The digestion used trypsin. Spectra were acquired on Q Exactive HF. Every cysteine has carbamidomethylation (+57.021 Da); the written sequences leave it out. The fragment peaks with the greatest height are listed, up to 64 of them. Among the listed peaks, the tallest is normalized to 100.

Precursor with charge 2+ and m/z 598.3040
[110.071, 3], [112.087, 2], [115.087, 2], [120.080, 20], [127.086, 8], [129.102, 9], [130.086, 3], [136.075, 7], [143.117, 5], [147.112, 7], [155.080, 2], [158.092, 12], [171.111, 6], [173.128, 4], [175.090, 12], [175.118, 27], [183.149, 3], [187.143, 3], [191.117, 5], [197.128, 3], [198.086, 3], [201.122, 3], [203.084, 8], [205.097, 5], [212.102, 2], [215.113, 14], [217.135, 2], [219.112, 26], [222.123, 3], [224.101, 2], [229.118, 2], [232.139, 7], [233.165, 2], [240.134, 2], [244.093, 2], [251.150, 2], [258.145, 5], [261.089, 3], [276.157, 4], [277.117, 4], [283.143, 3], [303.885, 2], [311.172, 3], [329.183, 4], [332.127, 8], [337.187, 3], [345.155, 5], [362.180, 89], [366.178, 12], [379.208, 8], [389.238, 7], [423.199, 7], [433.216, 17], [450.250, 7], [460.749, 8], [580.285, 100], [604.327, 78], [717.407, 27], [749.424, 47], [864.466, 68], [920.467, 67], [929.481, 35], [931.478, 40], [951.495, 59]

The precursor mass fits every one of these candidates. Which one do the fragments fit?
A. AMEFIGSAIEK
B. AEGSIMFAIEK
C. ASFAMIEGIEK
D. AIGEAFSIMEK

A. b and y ions with a match: 8 for A, 4 for B, 4 for C and 3 for D.

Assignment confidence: 0.99
Fragment ions:
147.11 y1 +K
276.16 y2 +E
389.24 y3 +I
604.33 y6 +GSA
717.41 y7 +I
864.47 y8 +F
203.08 b2 +AM
332.13 b3 +E
129.10 y1-H2O
130.09 y1-NH3
258.15 y2-H2O
175.09 a2
329.18 int IGSA
120.08 imm(F)